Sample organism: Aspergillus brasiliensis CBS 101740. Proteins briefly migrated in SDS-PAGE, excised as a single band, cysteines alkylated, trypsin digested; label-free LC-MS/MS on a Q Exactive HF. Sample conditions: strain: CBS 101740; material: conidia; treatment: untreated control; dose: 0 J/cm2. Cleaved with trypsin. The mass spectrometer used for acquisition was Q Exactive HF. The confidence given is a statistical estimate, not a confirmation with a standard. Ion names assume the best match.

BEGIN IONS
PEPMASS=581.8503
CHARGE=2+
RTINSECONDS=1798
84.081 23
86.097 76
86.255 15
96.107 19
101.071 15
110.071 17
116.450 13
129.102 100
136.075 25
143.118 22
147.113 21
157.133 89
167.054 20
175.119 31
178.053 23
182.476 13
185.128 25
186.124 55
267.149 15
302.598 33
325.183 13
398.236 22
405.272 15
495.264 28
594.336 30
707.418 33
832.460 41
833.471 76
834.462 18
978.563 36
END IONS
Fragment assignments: 147.113 y1, 495.264 y5, 594.336 y6, 707.418 y7, 978.563 y10, 185.128 b2, 129.102 y1-H2O, 325.183 b4-H2O, 157.133 a2, 84.081 Imm-K-NH3, 86.097 Imm-L/I, 110.071 Imm-H
Interpretation: AIGTLLVHGGPK, fairly confident
Modifications: none; Chemical formula: C53H91N15O14; Monoisotopic mass: 1161.6870 Da; Explained intensity: 51%; Bond coverage: 5 of 11; Species: Aspergillus brasiliensis